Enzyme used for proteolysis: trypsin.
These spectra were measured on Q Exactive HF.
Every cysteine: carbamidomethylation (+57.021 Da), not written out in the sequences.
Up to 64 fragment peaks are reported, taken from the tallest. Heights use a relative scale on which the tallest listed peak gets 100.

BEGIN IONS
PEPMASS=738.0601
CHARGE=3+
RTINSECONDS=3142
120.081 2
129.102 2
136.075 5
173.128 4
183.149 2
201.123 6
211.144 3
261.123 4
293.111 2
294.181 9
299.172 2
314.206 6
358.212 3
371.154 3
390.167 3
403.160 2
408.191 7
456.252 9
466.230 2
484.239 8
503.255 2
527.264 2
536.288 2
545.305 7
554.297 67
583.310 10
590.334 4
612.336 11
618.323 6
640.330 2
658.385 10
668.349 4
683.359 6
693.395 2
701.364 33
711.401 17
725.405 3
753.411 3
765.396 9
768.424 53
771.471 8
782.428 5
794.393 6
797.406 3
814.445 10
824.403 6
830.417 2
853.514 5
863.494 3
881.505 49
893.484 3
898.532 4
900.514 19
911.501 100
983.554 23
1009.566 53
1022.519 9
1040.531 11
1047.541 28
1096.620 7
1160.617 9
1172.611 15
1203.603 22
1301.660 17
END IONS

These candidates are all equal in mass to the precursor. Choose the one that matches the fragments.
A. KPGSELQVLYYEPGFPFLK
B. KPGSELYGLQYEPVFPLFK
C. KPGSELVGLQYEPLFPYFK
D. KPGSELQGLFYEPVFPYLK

C. Matching b and y ions: 1 for A, 2 for B, 15 for C and 3 for D.

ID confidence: 99%
Assigned peaks: immonium F 120.081, y1-H2O 129.102, immonium Y 136.075, PL-CO internal 183.149, PL internal 211.144, PY internal 261.123, YE internal 293.111, y2 294.181, GLQ internal 299.172, PLF internal 358.212, PGSE internal 371.154, YEP internal 390.167, FPY internal 408.191, y7^2 456.252, PGSEL internal 484.239, y4-H2O 536.288, y4 554.297, PGSELV internal 583.310, b6 612.336, PLFPY internal 618.323, b7-H2O 693.395, y5 701.364, b7 711.401, PLFPYF internal 765.396, b8 768.424, y6 814.445, a9 853.514, b9-H2O 863.494, b9 881.505, y7 911.501, b10 1009.566, y8-H2O 1022.519, y8 1040.531, b11 1172.611, y9 1203.603, b12 1301.660